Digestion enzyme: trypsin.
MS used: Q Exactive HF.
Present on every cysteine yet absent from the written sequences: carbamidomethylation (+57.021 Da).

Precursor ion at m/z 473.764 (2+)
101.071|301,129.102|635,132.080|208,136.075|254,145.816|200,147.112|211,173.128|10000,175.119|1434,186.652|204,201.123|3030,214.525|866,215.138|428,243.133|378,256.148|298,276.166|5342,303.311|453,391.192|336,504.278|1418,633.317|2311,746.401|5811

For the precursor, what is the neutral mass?
945.513 Da, where the mass equals 2 times (m/z − 1.00728).

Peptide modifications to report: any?
No.

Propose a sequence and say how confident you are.
TVLEIDTR (confidence 99%)

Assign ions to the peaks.
a(2) (173.128), y(1) (175.119), b(2) (201.123), int(LE-28) (215.138), int(LE) (243.133), y(2) (276.166), y(3) (391.192), y(4) (504.278), y(5) (633.317), y(6) (746.401)

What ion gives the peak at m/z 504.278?
m/z 504.278 is labelled y(4), which refers to the last 4 residues (IDTR), charge 1+.

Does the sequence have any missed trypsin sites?
No site was missed.

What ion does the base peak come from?
The identity of the m/z 173.128 peak is a(2): the first 2 residues (TV), charge 1+, minus CO.